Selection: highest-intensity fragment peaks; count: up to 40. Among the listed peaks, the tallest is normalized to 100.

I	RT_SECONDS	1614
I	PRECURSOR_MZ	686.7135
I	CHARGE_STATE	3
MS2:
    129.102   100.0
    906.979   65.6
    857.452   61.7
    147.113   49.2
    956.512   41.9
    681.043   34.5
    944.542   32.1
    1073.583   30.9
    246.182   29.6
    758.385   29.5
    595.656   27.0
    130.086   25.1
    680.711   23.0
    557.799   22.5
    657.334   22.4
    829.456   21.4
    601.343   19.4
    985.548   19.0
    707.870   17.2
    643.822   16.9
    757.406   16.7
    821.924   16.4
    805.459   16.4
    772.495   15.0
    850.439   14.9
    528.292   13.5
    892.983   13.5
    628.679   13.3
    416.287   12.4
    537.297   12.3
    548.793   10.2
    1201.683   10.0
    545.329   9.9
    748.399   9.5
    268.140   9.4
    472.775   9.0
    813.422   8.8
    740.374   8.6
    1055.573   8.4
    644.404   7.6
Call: (pyro)-QRFLETVKEGDKVEGIVK 50%; else (pyro)-QRFLETVKEGDKVEGLVK 50%
Precursor neutral mass: 2057.119 Da
Annotation under the best match: y1-H2O+ (129.10) | b16++ (906.98) | b7+ (857.45) | y1+ (147.11) | b17++ (956.51) | precursor-NH3+++ (681.04) | y9+ (944.54) | y10+ (1073.58) | y2+ (246.18) | b6+ (758.39) | y1-NH3+ (130.09) | precursor-H2O+++ (680.71) | b9++ (557.80) | b5+ (657.33) | a7+ (829.46) | y11++ (601.34) | b8+ (985.55) | b12++ (707.87) | b11++ (643.82) | b13++ (757.41) | b14++ (821.92) | y7+ (772.50) | b15++ (850.44) | b4+ (528.29) | y4+ (416.29) | y10++ (537.30) | b9-H2O++ (548.79) | y11+ (1201.68) | y5+ (545.33) | b13-H2O++ (748.40) | b2+ (268.14) | y9++ (472.78) | b6-H2O+ (740.37) | y10-H2O+ (1055.57) | y6+ (644.40)

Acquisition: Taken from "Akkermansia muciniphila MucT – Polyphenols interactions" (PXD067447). Source organism: Akkermansia muciniphila ATCC BAA-835. The sample: strain: MucT (ATCC BAA-835); material: cells; medium: basal medium; treatment: vehicle control; time: 21 h. Protease for the digest: trypsin. MS2 spectra: HCD, acquired on Orbitrap Exploris 480.